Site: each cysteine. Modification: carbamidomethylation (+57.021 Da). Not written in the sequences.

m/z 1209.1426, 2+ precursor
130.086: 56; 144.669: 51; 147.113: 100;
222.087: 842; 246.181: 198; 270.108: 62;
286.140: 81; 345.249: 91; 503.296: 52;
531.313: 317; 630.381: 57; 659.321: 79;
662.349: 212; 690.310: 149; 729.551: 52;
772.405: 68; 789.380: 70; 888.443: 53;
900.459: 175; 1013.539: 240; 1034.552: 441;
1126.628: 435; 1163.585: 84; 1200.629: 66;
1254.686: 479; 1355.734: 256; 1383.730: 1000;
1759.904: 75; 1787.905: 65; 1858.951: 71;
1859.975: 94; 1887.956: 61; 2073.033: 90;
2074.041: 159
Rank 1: MLREELQLLQEPGSYVGEVVK [almost certain]
Formula: C107H177N27O34S
Monoisotopic mass: 2416.2672 Da
Error: +1.4 ppm
Share of listed intensity explained: 72%
Bonds covered: 12 of 20
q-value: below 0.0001
Measured neutral mass: 2416.271 Da
Order taken from the database: M1-E5, P12-Y15, G17-E18
Annotation: 130.086: y1-NH3, 147.113: y1, 246.181: y2, 286.140: int VGE, 345.249: y3, 531.313: y5, 630.381: y6, 659.321: b5, 772.405: b6, 900.459: b7, 1013.539: b8, 1034.552: y10, 1126.628: b9, 1163.585: y11, 1200.629: prec-NH3^2+, 1254.686: b10, 1355.734: a11, 1383.730: b11, 1759.904: a15, 1787.905: b15, 2073.033: b18, 2074.041: b18 iso1

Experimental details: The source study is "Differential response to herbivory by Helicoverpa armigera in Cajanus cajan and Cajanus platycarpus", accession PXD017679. Source organism: Cajanus cajan. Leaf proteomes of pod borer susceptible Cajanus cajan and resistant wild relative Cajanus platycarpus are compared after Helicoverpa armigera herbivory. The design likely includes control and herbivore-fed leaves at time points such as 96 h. Sample conditions: material: leaf. Enzymatic digestion was performed using trypsin. Instrument for these spectra: Q Exactive HF.